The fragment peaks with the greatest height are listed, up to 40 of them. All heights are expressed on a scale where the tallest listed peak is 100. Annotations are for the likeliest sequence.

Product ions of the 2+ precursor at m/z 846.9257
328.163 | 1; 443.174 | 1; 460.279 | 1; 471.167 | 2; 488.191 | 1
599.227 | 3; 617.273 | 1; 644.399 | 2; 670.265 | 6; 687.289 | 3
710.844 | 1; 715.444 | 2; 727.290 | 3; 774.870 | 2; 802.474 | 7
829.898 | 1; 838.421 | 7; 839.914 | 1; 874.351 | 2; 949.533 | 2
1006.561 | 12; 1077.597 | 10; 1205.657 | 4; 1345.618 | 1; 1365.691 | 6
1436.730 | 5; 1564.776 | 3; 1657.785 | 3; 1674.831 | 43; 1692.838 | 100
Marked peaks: 460.279 y4; 644.399 y6 +AL; 715.444 y7 +A; 802.474 y8 +S; 949.533 y9 +F; 1006.561 y10 +G; 1077.597 y11 +A; 1205.657 y12 +Q; 1365.691 y13 +C[+57.0215]; 1436.730 y14 +A; 1564.776 y15 +Q; 328.163 b3 +QQA; 488.191 b4 +C[+57.0215]; 687.289 b6 +QA; 471.167 b4-NH3; 599.227 b5-NH3; 670.265 b6-NH3; 727.290 b7-NH3; 874.351 b8-NH3; 838.421 prec-NH3^2+; 1692.838 prec
Possible identities:
1. QQAC[+57.0215]QAGFSAALELAK [99%]
Modifications: carbamidomethylation on C4 | Elemental formula: C72H117N21O24S | Precursor error: +4.0 ppm | Explained intensity: 77% | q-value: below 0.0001 | Precursor neutral mass: 1691.837 Da

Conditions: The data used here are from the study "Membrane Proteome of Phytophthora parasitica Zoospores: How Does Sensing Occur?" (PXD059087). The sample originates from Phytophthora nicotianae. Experimental condition: material: zoospore flagella membrane fraction; time: zoospore stage; medium: V8 liquid medium, then 2% water agar for 7 days, zoospores released in water; extract: membrane-enriched (Mem-PER), SDS-PAGE gel band in-gel tryptic digest. Digest: trypsin. The instrument in this experiment was timsTOF Pro.